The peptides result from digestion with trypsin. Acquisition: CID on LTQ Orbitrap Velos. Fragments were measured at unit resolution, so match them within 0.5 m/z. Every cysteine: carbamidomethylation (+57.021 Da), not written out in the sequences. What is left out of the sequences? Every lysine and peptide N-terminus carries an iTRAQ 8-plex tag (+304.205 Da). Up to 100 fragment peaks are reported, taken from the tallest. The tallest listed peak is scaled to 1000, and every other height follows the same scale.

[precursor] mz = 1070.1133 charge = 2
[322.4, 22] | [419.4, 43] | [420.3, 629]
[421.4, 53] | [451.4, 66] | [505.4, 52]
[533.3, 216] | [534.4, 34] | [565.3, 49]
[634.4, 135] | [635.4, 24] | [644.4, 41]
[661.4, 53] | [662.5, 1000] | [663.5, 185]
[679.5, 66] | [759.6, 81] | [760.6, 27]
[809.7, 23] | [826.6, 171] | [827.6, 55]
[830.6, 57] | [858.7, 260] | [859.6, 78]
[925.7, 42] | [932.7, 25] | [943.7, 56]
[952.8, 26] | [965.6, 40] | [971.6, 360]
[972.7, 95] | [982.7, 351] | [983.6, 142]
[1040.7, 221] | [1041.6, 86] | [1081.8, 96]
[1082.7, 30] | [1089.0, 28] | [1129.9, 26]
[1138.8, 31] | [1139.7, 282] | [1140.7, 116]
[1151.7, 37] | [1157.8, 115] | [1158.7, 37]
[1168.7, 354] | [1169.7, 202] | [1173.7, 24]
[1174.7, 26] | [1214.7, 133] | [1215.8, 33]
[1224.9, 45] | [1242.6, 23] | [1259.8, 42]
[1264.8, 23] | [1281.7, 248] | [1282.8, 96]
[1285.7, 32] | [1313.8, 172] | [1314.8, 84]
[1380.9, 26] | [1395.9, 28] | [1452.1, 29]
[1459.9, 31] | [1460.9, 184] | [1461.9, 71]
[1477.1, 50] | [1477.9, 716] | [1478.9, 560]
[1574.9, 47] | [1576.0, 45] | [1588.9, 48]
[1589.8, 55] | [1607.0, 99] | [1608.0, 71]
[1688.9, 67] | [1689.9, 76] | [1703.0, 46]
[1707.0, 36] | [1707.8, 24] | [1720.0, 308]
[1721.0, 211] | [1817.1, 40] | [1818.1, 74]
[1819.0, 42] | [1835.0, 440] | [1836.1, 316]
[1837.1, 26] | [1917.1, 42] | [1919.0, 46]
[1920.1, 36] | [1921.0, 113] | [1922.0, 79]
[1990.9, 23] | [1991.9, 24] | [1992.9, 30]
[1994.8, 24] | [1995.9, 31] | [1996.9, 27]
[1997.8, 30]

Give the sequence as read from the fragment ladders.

Converting the precursor at m/z 1070.1133 (2+) to neutral mass gives 2138.212 Da.

We read the y series from the C-terminus, starting from water plus a proton (19.018):
y1 451.4: +432.4 = K(+304.21)
y2 565.3: +113.9 = N
y3 679.5: +114.2 = N
y4 826.6: +147.1 = F
y5 925.7: +99.1 = V
y6 982.7: +57.0 = G
y7 1081.8: +99.1 = V
y8 1168.7: +86.9 = S
y9 1281.7: +113.0 = L/I
y10 1380.9: +99.2 = V
y11 1477.9: +97.0 = P
y12 1607.0: +129.1 = E
y13 1720.0: +113.0 = L/I
Remaining mass between the last y ion and MH+: 419.2 = D with the terminal +304.21

b series, read from the N-terminus, beginning at a proton (1.007):
b1 420.3: +419.3 = D with the terminal +304.21
b2 533.3: +113.0 = L/I
b3 662.5: +129.2 = E
b4 759.6: +97.1 = P
b5 858.7: +99.1 = V
b6 971.6: +112.9 = L/I
b ion 1157.8: +186.2 = a gap that fits W, or A + D, or E + G, or S + V (order open)
b ion 1214.7: +56.9 = G
b ion 1313.8: +99.1 = V
b ion 1460.9: +147.1 = F
b ion 1574.9: +114.0 = N
b ion 1688.9: +114.0 = N
Spacing between the final b ion and MH+ minus water: 432.3 = K(+304.21)

The peptide in the match is DLEPVLSVGVFNNK, at 2138.220 Da by calculation. These steps cannot tell L from I.

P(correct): 99%
Annotation: b1 = 420.3 | b1 13C = 421.4 | y1 = 451.4 | a2 = 505.4 | b2 = 533.3 | b2 13C = 534.4 | y2 = 565.3 | a3 = 634.4 | b3-H2O = 644.4 | y3-H2O = 661.4 | b3 = 662.5 | b3 13C = 663.5 | y3 = 679.5 | b4 = 759.6 | b4 13C = 760.6 | y4 = 826.6 | y4 13C = 827.6 | a5 = 830.6 | b5 = 858.7 | b5 13C = 859.6 | y5 = 925.7 | a6 = 943.7 | y6-NH3 = 965.6 | b6 = 971.6 | b6 13C = 972.7 | y6 = 982.7 | y6 13C = 983.6 | b7-H2O = 1040.7 | b7-H2O 13C = 1041.6 | y7 = 1081.8 | y7 13C = 1082.7 | b8-H2O = 1139.7 | b8-H2O 13C = 1140.7 | y8-NH3 = 1151.7 | b8 = 1157.8 | b8 13C = 1158.7 | y8 = 1168.7 | y8 13C = 1169.7 | b9 = 1214.7 | b9 13C = 1215.8 | y9-NH3 = 1264.8 | y9 = 1281.7 | y9 13C = 1282.8 | b10 = 1313.8 | b10 13C = 1314.8 | y10 = 1380.9 | y11-H2O = 1459.9 | b11 = 1460.9 | b11 13C = 1461.9 | y11 = 1477.9 | y11 13C = 1478.9 | b12 = 1574.9 | b12 13C = 1576.0 | y12-H2O = 1588.9 | y12-NH3 = 1589.8 | y12 = 1607.0 | y12 13C = 1608.0 | b13 = 1688.9 | b13 13C = 1689.9 | y13-NH3 = 1703.0 | y13 = 1720.0 | y13 13C = 1721.0